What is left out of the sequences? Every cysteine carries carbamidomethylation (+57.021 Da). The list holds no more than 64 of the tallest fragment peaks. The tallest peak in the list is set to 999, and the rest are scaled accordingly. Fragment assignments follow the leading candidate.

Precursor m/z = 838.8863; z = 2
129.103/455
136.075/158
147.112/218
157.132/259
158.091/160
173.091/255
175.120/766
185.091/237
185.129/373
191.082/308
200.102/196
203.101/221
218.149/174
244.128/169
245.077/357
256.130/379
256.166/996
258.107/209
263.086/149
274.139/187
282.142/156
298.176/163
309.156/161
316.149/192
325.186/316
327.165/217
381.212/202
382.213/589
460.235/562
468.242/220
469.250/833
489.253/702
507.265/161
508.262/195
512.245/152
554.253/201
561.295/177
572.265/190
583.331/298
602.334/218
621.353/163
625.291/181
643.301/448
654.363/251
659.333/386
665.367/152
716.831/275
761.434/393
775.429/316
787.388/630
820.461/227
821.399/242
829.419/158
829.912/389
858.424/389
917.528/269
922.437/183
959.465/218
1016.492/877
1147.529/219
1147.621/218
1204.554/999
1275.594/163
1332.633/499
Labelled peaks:
643.301  b7
245.077  y2-H2O
173.091  b2
554.253  b6-H2O
572.265  b6
625.291  b7-H2O
244.128  b3
263.086  y2
Putative IDs:
* TAAAEQAPAASVSASTED (0.90)
Calculated monoisotopic mass: 1675.7537 Da
Precursor error: +2.6 ppm
Intensity explained: 10%
Backbone bonds with an ion: 5 of 17
Measured neutral mass: 1675.758 Da

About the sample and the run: The origin of the sample is Streptomyces rimosus subsp. rimosus. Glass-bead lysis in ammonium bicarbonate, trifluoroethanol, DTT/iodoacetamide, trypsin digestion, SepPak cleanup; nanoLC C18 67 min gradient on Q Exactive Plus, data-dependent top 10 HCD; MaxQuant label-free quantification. Recorded for this sample: material: cells. Protease for the digest: trypsin. The peak lists were processed by MaxQuant, which moves fragments of known charge to their 1+ m/z.